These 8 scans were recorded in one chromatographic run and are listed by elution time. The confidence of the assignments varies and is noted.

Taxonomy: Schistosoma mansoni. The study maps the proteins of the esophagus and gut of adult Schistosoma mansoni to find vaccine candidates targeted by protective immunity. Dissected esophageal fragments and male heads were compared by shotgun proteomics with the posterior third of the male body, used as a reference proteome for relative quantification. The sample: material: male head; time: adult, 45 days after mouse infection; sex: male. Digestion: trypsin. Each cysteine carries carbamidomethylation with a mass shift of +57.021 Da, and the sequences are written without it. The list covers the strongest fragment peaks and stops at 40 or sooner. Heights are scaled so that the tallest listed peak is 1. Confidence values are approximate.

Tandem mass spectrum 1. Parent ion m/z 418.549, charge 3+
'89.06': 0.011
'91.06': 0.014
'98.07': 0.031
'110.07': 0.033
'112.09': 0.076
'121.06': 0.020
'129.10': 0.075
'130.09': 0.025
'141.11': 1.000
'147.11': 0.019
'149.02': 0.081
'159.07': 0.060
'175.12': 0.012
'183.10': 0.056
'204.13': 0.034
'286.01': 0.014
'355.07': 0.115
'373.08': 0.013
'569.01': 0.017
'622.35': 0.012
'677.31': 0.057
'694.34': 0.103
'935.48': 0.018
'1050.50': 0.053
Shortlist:
  RRHEDIQDGK 90%
Share of listed intensity explained: 25%; Measured neutral mass: 1252.625 Da
Peak labels: 147.11 y1 +K; 204.13 y2 +G; 694.34 b5; 935.48 b7 +IQ; 1050.50 b8 +D; 129.10 y1-H2O; 130.09 y1-NH3; 677.31 b5-NH3; 110.07 immonium H; 112.09 immonium R-NH3

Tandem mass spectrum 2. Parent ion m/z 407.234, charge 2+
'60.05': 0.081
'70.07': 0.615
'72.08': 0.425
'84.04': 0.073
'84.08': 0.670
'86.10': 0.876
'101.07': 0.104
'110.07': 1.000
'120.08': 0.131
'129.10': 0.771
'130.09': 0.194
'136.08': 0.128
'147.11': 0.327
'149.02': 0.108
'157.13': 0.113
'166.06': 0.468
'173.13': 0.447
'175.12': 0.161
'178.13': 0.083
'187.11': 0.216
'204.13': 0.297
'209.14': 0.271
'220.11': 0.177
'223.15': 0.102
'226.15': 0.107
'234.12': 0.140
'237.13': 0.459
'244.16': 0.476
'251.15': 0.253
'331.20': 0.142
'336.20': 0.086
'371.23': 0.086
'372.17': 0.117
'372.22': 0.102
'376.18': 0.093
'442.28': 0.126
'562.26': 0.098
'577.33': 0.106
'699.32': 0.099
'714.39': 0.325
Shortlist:
  VHVFSPK 99%
Share of listed intensity explained: 58%; Measured neutral mass: 812.453 Da
Peak labels: 147.11 y1 +K; 244.16 y2 +P; 331.20 y3 +S; 577.33 y5 +VF; 714.39 y6 +H; 237.13 b2 +VH; 336.20 b3 +V; 129.10 y1-H2O; 130.09 y1-NH3; 226.15 y2-H2O; 209.14 a2; 60.05 immonium S; 70.07 immonium P; 72.08 immonium V; 84.08 immonium K-NH3; 110.07 immonium H; 120.08 immonium F

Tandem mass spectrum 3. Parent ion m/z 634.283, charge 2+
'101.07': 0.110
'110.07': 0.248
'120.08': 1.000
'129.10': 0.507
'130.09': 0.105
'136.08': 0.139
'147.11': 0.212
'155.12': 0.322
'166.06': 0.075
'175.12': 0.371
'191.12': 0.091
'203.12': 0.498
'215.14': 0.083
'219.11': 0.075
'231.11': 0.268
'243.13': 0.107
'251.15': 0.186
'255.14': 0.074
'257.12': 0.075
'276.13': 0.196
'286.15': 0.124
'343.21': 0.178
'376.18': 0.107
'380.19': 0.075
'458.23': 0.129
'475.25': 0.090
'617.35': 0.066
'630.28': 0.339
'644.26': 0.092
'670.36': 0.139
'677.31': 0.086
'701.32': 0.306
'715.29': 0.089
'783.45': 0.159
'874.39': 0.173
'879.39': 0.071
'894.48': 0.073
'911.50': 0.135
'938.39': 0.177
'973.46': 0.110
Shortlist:
  VMVGGM(ox)SDVNDK 99%
Share of listed intensity explained: 31%; Measured neutral mass: 1266.551 Da
Peak labels: 147.11 y1 +K; 376.18 y3 +ND; 475.25 y4 +V; 677.31 y6 +SD; 938.39 y9 +GGM(ox); 231.11 b2 +VM; 129.10 y1-H2O; 130.09 y1-NH3; 874.39 y9-CH4SO; 973.46 y10-CH4SO; 203.12 a2

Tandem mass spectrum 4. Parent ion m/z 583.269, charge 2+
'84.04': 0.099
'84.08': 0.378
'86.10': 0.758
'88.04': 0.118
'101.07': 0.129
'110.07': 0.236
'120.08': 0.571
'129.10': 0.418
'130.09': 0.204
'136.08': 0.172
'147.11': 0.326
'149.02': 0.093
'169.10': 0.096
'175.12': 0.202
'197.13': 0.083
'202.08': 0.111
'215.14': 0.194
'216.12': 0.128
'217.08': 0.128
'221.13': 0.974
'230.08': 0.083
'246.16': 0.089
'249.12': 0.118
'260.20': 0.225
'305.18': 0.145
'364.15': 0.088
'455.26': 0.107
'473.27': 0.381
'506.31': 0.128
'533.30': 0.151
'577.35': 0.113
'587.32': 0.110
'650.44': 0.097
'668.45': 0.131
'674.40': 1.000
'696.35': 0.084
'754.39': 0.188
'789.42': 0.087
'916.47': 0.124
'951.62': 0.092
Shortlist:
  NDM(ox)DPAFIAR 99%
Share of listed intensity explained: 36%; Measured neutral mass: 1164.523 Da
Peak labels: 175.12 y1 +R; 246.16 y2 +A; 506.31 y4 +FI; 577.35 y5 +A; 674.40 y6 +P; 789.42 y7 +D; 230.08 b2 +ND; 202.08 a2; 86.10 immonium L/I; 88.04 immonium D; 120.08 immonium F

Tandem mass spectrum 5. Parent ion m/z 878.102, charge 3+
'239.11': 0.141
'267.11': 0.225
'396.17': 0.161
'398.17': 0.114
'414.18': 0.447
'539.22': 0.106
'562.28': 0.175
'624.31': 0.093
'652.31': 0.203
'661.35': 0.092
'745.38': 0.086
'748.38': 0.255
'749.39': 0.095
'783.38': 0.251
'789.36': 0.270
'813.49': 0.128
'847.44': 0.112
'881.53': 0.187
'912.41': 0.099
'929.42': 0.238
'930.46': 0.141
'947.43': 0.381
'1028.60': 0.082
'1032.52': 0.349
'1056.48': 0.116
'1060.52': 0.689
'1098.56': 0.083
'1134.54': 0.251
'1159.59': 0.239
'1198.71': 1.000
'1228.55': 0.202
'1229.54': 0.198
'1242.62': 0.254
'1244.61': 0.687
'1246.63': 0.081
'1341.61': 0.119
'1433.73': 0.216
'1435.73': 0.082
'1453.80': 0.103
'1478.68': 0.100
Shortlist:
  HESGQIHTGLVTQPNGEVSVNDSVK 99%
Share of listed intensity explained: 52%; Measured neutral mass: 2631.284 Da
Peak labels: 562.28 y5; 661.35 y6 +V; 748.38 y7 +S; 847.44 y8 +V; 1244.61 y12; 267.11 b2 +HE; 539.22 b5 +SGQ; 652.31 b6 +I; 789.36 b7 +H; 947.43 b9 +TG; 1060.52 b10 +L; 1159.59 b11 +V; 929.42 b9-H2O; 1242.62 b12-H2O; 239.11 a2; 624.31 a6; 1032.52 a10; 398.17 internal-PNGE

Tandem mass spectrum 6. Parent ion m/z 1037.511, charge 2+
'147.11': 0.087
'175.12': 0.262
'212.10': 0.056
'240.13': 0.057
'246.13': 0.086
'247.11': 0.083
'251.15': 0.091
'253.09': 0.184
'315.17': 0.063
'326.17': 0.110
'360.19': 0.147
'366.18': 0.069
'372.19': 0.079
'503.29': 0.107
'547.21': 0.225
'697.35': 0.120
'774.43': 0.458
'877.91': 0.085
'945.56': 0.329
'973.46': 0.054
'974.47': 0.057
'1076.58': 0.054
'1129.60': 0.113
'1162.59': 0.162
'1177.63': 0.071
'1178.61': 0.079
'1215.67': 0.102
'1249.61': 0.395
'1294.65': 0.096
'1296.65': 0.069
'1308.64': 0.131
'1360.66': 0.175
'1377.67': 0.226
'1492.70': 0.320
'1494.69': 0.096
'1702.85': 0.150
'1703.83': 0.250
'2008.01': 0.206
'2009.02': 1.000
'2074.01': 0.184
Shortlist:
  KENPLDQSSTAEPNFQLR 90%
Share of listed intensity explained: 43%; Measured neutral mass: 2073.007 Da
Peak labels: 175.12 y1 +R; 774.43 y6; 1162.59 y10; 1249.61 y11 +S; 1377.67 y12 +Q; 1492.70 y13 +D; 1702.85 y15 +PL; 973.46 y17++ +EN; 372.19 b3 +KEN; 697.35 b6 +PLD; 1360.66 y12-NH3; 240.13 b2-H2O; 1494.69 b14-NH3; 2074.01 p; 326.17 internal-PLD

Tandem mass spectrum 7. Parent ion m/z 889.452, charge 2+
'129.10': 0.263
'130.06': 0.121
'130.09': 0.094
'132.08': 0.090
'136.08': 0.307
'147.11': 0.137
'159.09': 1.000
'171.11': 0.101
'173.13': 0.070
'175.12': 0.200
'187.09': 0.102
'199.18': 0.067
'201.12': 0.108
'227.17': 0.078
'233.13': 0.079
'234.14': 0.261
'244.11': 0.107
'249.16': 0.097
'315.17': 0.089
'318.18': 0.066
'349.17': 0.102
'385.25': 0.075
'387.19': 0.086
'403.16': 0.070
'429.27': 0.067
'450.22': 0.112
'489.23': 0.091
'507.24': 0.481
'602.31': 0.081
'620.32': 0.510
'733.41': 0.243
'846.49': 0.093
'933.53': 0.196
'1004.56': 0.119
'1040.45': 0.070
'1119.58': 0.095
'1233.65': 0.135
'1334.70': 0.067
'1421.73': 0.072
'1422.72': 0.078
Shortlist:
  LGWSTNDASLILGTDSK 99%
Share of listed intensity explained: 73%; Measured neutral mass: 1776.889 Da
Peak labels: 147.11 y1 +K; 234.14 y2 +S; 349.17 y3 +D; 450.22 y4 +T; 507.24 y5 +G; 620.32 y6 +L; 733.41 y7 +I; 846.49 y8 +L; 933.53 y9 +S; 1004.56 y10 +A; 1119.58 y11 +D; 1421.73 y14 +STN; 171.11 b2 +LG; 129.10 y1-H2O; 130.09 y1-NH3; 489.23 y5-H2O; 602.31 y6-H2O; 173.13 internal-SL-CO; 199.18 internal-LI-CO; 201.12 internal-SL; 227.17 internal-LI; 244.11 internal-GW; 387.19 internal-DASL; 159.09 immonium W

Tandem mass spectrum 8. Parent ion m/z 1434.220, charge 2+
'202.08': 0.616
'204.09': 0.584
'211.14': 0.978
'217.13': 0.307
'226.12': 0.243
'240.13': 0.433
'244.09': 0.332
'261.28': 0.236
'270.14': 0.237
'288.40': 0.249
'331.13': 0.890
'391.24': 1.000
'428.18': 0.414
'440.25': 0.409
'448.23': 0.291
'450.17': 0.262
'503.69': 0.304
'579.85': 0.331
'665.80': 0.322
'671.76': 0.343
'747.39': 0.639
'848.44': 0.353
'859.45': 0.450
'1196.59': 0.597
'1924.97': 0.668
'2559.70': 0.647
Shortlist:
  SNEPIYPAASLVDTTLELNYGDLPFK 60%
Measured neutral mass: 2866.425 Da
Peak labels: 391.24 y3 +PFK; 1924.97 y17; 202.08 b2 +SN; 331.13 b3 +E; 428.18 b4 +P; 747.39 y13-NH3++; 240.13 internal-PAA